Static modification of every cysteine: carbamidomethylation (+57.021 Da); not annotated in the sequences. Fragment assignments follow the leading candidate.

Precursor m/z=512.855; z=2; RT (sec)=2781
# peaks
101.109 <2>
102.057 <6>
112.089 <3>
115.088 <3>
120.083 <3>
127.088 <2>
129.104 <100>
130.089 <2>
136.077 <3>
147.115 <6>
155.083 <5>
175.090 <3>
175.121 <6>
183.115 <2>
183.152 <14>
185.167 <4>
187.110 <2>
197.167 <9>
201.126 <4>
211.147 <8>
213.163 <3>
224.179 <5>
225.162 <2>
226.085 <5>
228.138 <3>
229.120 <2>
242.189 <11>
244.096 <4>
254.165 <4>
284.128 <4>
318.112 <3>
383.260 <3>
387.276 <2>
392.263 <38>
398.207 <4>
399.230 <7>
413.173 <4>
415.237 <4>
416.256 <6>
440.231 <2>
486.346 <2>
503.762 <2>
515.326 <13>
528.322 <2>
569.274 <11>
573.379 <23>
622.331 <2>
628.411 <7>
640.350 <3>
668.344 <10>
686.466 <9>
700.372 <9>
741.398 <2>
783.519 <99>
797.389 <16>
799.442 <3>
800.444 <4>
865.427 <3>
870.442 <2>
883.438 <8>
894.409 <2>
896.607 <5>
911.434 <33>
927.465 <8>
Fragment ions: y1 at 175.121, y3 at 387.276, y4 at 486.346, y5 at 573.379, y6 at 686.466, y7 at 783.519, y7++ at 392.263, y8 at 896.607, b2 at 242.189, y7-H2O++ at 383.260, b2-H2O at 224.179, b2-NH3 at 225.162, a1 at 101.109, imm(R-NH3) at 112.089
Candidate sequences: {"KIPLSVLVR": "99%"}
Calculated monoisotopic mass: 1023.6805 Da | Matched intensity: 36% | Cleavages seen: 7 of 8 | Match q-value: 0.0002

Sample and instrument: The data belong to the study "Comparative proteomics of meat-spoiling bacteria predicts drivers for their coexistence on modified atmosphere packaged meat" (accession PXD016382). Recorded for this sample: material: bacterial cells; medium: meat simulation medium; time: exponential growth phase. Digestion: trypsin. For these measurements the instrument was Q Exactive HF-X and fragmentation was done by HCD.